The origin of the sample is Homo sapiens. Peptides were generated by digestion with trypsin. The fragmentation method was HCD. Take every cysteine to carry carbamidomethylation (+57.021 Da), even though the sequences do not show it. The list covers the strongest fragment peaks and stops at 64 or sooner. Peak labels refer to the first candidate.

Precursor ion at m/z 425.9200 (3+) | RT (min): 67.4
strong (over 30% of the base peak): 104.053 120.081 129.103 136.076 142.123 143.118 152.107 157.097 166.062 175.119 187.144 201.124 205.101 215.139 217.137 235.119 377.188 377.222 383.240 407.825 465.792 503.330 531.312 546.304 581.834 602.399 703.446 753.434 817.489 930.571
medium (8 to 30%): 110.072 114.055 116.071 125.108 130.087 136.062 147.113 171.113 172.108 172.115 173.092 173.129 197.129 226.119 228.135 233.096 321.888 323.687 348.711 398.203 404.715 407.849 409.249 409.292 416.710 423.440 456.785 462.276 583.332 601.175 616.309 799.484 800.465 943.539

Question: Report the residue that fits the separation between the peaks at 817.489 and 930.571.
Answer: They sit 113.082 apart, and that matches leucine or isoleucine (L/I) (residue mass 113.084).

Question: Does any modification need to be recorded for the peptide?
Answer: Nope.

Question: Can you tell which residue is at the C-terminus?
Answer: Residue: arginine (R).

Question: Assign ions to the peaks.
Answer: 175.119 y1 | 503.330 y4 | 602.399 y5 | 703.446 y6 | 817.489 y7 | 409.249 y7²⁺ | 930.571 y8 | 465.792 y8²⁺ | 531.312 y9²⁺ | 581.834 y10²⁺ | 215.139 b2 | 799.484 y7-H2O | 800.465 y7-NH3 | 456.785 y8-H2O²⁺ | 197.129 b2-H2O | 187.144 a2 | 104.053 Imm-M

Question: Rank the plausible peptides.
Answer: LTMLNTVSKIR - 99%

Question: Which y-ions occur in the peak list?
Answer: y1, y4, y5, y6, y7, y8, y9 and y10.

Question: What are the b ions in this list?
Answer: b2.

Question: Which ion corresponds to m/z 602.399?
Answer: At m/z 602.399: y5, corresponding to the last 5 residues (VSKIR), charge 1+.